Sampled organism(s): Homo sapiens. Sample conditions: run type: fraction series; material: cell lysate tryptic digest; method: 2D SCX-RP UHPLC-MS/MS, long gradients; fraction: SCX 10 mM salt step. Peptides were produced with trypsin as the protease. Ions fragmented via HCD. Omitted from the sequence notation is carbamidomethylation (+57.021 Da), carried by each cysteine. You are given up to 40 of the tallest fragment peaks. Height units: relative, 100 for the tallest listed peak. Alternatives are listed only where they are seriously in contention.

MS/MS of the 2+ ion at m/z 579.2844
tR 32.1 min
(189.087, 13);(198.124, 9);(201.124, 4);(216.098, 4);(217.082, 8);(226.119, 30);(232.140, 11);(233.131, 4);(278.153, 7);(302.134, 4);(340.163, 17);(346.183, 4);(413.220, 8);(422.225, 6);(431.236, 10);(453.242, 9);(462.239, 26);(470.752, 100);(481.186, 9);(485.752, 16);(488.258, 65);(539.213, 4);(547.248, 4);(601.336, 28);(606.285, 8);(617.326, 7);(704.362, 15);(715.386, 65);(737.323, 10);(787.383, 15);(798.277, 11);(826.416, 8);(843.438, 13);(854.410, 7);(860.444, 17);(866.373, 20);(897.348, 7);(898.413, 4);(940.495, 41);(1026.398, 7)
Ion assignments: 189.087 (a2+); 198.124 (internal PQ-CO); 217.082 (b2+); 226.119 (internal PQ); 232.140 (y2+); 340.163 (internal PQN); 422.225 (y9++); 431.236 (y5+); 453.242 (internal PQNL); 462.239 (y10-NH3++); 470.752 (y10++); 488.258 (y6+); 539.213 (b5-NH3+); 601.336 (y7+); 715.386 (y8+); 826.416 (y9-NH3+); 843.438 (y9+); 940.495 (y10+)
Peptide matches:
* SEPQNLGGAAGR isolated at M+1, 0.90
Modified residues: none
Chemical formula: C46H77N17O18
Matched intensity: 71%
Order not shown by the fragments: S1-E2, G8-A10, G11-R12